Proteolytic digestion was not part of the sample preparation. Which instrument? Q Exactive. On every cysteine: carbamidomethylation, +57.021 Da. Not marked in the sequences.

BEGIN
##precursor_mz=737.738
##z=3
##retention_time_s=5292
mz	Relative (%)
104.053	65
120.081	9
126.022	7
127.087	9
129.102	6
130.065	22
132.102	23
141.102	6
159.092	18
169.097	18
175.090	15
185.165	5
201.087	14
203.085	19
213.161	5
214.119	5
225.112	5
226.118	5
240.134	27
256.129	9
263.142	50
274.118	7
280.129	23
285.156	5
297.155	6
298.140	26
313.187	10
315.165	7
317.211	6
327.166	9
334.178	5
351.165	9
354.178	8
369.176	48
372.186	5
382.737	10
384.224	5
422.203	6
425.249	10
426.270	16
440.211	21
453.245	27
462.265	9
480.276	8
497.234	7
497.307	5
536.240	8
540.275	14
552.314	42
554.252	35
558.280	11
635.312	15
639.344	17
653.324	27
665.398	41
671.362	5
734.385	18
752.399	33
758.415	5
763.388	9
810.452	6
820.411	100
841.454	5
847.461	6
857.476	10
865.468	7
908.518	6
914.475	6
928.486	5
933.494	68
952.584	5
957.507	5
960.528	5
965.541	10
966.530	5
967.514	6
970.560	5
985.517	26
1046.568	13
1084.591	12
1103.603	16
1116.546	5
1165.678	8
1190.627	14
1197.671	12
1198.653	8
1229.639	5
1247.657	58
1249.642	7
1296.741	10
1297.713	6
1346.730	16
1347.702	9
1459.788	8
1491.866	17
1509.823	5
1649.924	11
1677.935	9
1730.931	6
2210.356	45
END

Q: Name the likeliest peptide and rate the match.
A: [Acetyl]-ASPAAGGVVIVGSGLIGRSWAML
Conf.: very strong, 99%
Runners-up: none close

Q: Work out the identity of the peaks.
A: 132.102 -> y1 | 263.142 -> y2 | 334.178 -> y3 | 763.388 -> y6 | 820.411 -> y7 | 933.494 -> y8 | 1046.568 -> y9 | 1103.603 -> y10 | 552.314 -> y10 2+ | 1190.627 -> y11 | 1247.657 -> y12 | 1346.730 -> y13 | 1459.788 -> y14 | 201.087 -> b2 | 298.140 -> b3 | 369.176 -> b4 | 440.211 -> b5 | 497.234 -> b6 | 554.252 -> b7 | 653.324 -> b8 | 752.399 -> b9 | 865.468 -> b10 | 1229.639 -> y12-H2O | 280.129 -> b3-H2O | 351.165 -> b4-H2O | 422.203 -> b5-H2O | 536.240 -> b7-H2O | 635.312 -> b8-H2O | 734.385 -> b9-H2O | 847.461 -> b10-H2O | 966.530 -> b21-NH3 2+ | 141.102 -> int(PA-CO) | 169.097 -> int(PA) | 175.090 -> int(AM-CO) | 185.165 -> int(VI-CO) | 203.085 -> int(AM) | 213.161 -> int(VI) | 214.119 -> int(GGV) | 240.134 -> int(PAA) | 256.129 -> int(SPA) | 274.118 -> int(SW) | 285.156 -> int(AGGV) | 297.155 -> int(PAAG) | 313.187 -> int(GGVV) | 315.165 -> int(GSGL) | 327.166 -> int(SPAA) | 354.178 -> int(PAAGG) | 453.245 -> int(PAAGGV) | 104.053 -> M immonium | 159.092 -> W immonium

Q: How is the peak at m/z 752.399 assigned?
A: For m/z 752.399, the assignment is b9: the first 9 residues (ASPAAGGVV), charge 1+.

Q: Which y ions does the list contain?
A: y1, y2, y3, y6, y7, y8, y9, y10, y11, y12, y13 and y14.

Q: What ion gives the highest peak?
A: m/z 820.411 corresponds to y7, i.e. the last 7 residues (GRSWAML), charge 1+.